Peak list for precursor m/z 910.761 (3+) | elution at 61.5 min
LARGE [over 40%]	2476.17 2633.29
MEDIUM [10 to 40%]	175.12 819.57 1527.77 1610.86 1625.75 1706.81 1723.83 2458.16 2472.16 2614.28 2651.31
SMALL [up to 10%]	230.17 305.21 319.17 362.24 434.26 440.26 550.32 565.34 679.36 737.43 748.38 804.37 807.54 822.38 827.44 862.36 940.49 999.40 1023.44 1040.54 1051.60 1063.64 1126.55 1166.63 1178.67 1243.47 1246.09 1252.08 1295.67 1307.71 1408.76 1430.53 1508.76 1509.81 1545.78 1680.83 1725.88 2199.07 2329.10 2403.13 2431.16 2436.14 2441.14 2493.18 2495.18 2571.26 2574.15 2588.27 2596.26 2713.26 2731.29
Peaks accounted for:
m/z 175.12: y1 +R
m/z 819.57: y4 +LK(+304.21)V
m/z 1063.64: y6 +ED
m/z 1178.67: y7 +D
m/z 1307.71: y8 +E
m/z 1408.76: y9 +T
m/z 1509.81: y10 +T
m/z 1610.86: y11 +T
m/z 362.24: b1 +(+304.21)-G
m/z 550.32: b3 +ST
m/z 679.36: b4 +E
m/z 748.38: b5-H3PO4
m/z 305.21: tag ion
Potential peptides:
1. (+304.21)-GSTES(+79.97)C(+57.02)NTTTEDEDLK(+304.21)VR [highly likely, 95%]
PTMs: a TMTpro tag on the N-terminus, phosphorylation on S5, carbamidomethylation on C6 and a TMTpro tag on K16 | Matched intensity: 13% | Backbone bonds with an ion: 11 of 17 | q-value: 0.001 | From protein: Calcium/calmodulin-dependent protein kinase type II subunit gamma (Camk2g, P11730) | Residues: 378-395 | Residues the ladder does not order: S2-T3, S5-N7, E13-D14, L15-V17

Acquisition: Species sampled: Rattus norvegicus. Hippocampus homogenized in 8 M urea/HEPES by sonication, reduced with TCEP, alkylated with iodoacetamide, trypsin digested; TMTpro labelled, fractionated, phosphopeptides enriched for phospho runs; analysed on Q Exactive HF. The sample: material: hippocampus; time: aged (70 weeks old at start); extract: phosphopeptide enrichment; tmt mix: ethanol gavage and water gavage rats; fraction: 11. The peptides result from digestion with trypsin. Analysis was carried out on Q Exactive HF.